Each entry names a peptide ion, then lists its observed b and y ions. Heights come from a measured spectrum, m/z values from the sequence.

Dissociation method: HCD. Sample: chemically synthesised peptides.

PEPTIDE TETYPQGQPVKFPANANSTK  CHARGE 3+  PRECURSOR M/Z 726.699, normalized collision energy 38
(147.113,16) [y(1)]
(231.098,100) [b(2)]
(248.160,9) [y(2)]
(332.145,36) [b(3)]
(335.193,13) [y(3)]
(401.706,6) [y(8)++]
(449.235,11) [y(4)]
(520.273,8) [y(5)]
(539.288,3) [y(10)++]
(634.315,13) [y(6)]
(637.349,8) [y(12)++]
(705.353,8) [y(7)]
(729.889,4) [y(14)++]
(793.918,2) [y(15)++]
(802.405,78) [y(8)]
(842.444,29) [y(16)++]
(923.976,2) [y(17)++]
(949.474,32) [y(9)]
(1077.569,14) [y(10)]
(1273.690,33) [y(12)]
(1458.770,2) [y(14)]

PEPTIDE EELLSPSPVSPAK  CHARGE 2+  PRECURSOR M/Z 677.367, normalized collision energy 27
(147.113,2) [y(1)]
(259.092,34) [b(2)]
(315.203,10) [y(3)]
(372.177,36) [b(3)]
(391.724,6) [y(8)++]
(402.235,8) [y(4)]
(435.240,6) [y(9)++]
(485.261,8) [b(4)]
(548.324,2) [y(11)++]
(572.293,7) [b(5)]
(598.356,12) [y(6)]
(685.388,6) [y(7)]
(782.441,100) [y(8)]
(869.473,83) [y(9)]
(982.557,27) [y(10)]
(1095.641,10) [y(11)]

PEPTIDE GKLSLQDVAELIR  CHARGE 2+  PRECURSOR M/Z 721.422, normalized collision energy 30
(175.119,18) [y(1)]
(186.124,60) [b(2)]
(288.203,5) [y(2)]
(299.208,33) [b(3)]
(386.240,17) [b(4)]
(401.287,11) [y(3)]
(472.264,1) [y(8)++]
(499.324,16) [b(5)]
(528.806,2) [y(9)++]
(530.330,12) [y(4)]
(572.322,1) [y(10)++]
(601.367,25) [y(5)]
(627.382,7) [b(6)]
(628.864,5) [y(11)++]
(692.912,8) [y(12)++]
(700.435,31) [y(6)]
(742.409,10) [b(7)]
(815.462,46) [y(7)]
(841.478,5) [b(8)]
(912.515,2) [b(9)]
(943.521,74) [y(8)]
(1041.557,4) [b(10)]
(1056.605,41) [y(9)]
(1143.637,100) [y(10)]
(1154.642,5) [b(11)]
(1256.721,49) [y(11)]
(1267.726,4) [b(12)]

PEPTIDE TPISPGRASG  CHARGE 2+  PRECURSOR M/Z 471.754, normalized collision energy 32
(199.108,17) [b(2)]
(272.646,7) [y(6)++]
(312.192,7) [b(3)]
(316.162,1) [y(7)++]
(399.224,5) [b(4)]
(421.230,14) [y(9)++]
(447.231,4) [y(5)]
(544.284,59) [y(6)]
(631.316,100) [y(7)]
(744.400,46) [y(8)]
(841.453,6) [y(9)]

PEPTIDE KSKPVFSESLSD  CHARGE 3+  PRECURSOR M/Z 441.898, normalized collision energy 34
(134.045,100) [y(1)]
(216.134,9) [b(2)]
(221.077,81) [y(2)]
(344.229,5) [b(3)]
(387.729,3) [b(7)++]
(441.282,3) [b(4)]
(452.250,5) [b(8)++]
(495.766,13) [b(9)++]
(540.350,3) [b(5)]
(552.308,2) [b(10)++]
(687.419,5) [b(6)]
(774.451,3) [b(7)]
(903.493,3) [b(8)]
(990.525,8) [b(9)]

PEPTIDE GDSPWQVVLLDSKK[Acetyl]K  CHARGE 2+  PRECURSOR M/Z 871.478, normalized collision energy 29
(147.113,8) [y(1)]
(173.056,2) [b(2)]
(260.088,3) [b(3)]
(317.218,30) [y(2)]
(357.140,10) [b(4)]
(445.313,8) [y(3)]
(532.345,39) [y(4)]
(543.220,12) [b(5)]
(600.372,3) [y(10)++]
(647.372,42) [y(5)]
(671.278,13) [b(6)]
(693.411,7) [y(11)++]
(741.938,67) [y(12)++]
(760.456,46) [y(6)]
(770.347,22) [b(7)]
(785.454,42) [y(13)++]
(869.415,14) [b(8)]
(873.540,68) [y(7)]
(972.609,100) [y(8)]
(982.499,11) [b(9)]
(1071.677,71) [y(9)]
(1095.583,7) [b(10)]
(1199.736,35) [y(10)]
(1385.815,14) [y(11)]
(1482.868,3) [y(12)]

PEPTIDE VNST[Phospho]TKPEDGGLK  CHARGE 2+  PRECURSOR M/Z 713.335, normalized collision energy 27
(147.113,16) [y(1)]
(214.119,19) [b(2)]
(301.151,9) [b(3)]
(374.240,40) [y(4)]
(472.756,7) [y(9)++]
(489.267,7) [y(5)]
(606.779,21) [y(11)++]
(663.800,23) [y(12)++]
(711.307,23) [b(6)]
(715.362,100) [y(7)]
(843.457,19) [y(8)]
(944.505,37) [y(9)]
(1052.430,22) [b(9)]
(1279.557,9) [b(12)]

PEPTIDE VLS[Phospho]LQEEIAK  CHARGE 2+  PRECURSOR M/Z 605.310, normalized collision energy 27
(147.113,26) [y(1)]
(213.160,45) [b(2)]
(218.150,23) [y(2)]
(331.234,11) [y(3)]
(380.158,11) [b(3)]
(460.277,11) [y(4)]
(555.776,24) [y(9)++]
(589.319,29) [y(5)]
(717.378,51) [y(6)]
(830.462,27) [y(7)]
(997.460,100) [y(8)]
(1110.544,8) [y(9)]

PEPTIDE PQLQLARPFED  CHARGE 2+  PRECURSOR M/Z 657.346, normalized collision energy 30
(134.045,3) [y(1)]
(226.119,100) [b(2)]
(339.203,30) [b(3)]
(404.245,3) [b(7)++]
(467.261,17) [b(4)]
(507.209,19) [y(4)]
(526.306,3) [b(9)++]
(580.345,5) [b(5)]
(590.827,15) [b(10)++]
(651.382,2) [b(6)]
(663.310,15) [y(5)]
(734.347,37) [y(6)]
(807.484,19) [b(7)]
(847.431,40) [y(7)]
(975.489,50) [y(8)]
(1088.573,95) [y(9)]
(1216.632,14) [y(10)]

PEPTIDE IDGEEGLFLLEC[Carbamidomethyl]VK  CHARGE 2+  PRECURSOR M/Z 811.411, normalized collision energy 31
(147.113,15) [y(1)]
(229.118,30) [b(2)]
(246.181,7) [y(2)]
(286.140,24) [b(3)]
(406.212,39) [y(3)]
(415.182,13) [b(4)]
(535.254,40) [y(4)]
(544.225,6) [b(5)]
(601.246,17) [b(6)]
(648.339,48) [y(5)]
(714.330,6) [b(7)]
(761.423,57) [y(6)]
(861.399,8) [b(8)]
(908.491,100) [y(7)]
(974.483,5) [b(9)]
(1021.575,21) [y(8)]
(1078.597,74) [y(9)]
(1207.639,46) [y(10)]
(1336.682,6) [y(11)]
(1393.703,29) [y(12)]
(1508.730,26) [y(13)]

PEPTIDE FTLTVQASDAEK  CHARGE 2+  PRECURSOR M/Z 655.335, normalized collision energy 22
(147.113,8) [y(1)]
(249.123,50) [b(2)]
(276.155,3) [y(2)]
(347.193,5) [y(3)]
(362.207,8) [b(3)]
(424.211,5) [y(8)++]
(462.219,8) [y(4)]
(463.255,26) [b(4)]
(531.277,58) [y(10)++]
(549.251,24) [y(5)]
(562.324,16) [b(5)]
(581.801,11) [y(11)++]
(620.289,42) [y(6)]
(690.382,8) [b(6)]
(748.347,100) [y(7)]
(761.419,5) [b(7)]
(847.416,71) [y(8)]
(948.463,97) [y(9)]
(1061.547,68) [y(10)]
(1162.595,8) [y(11)]
(1163.558,5) [b(11)]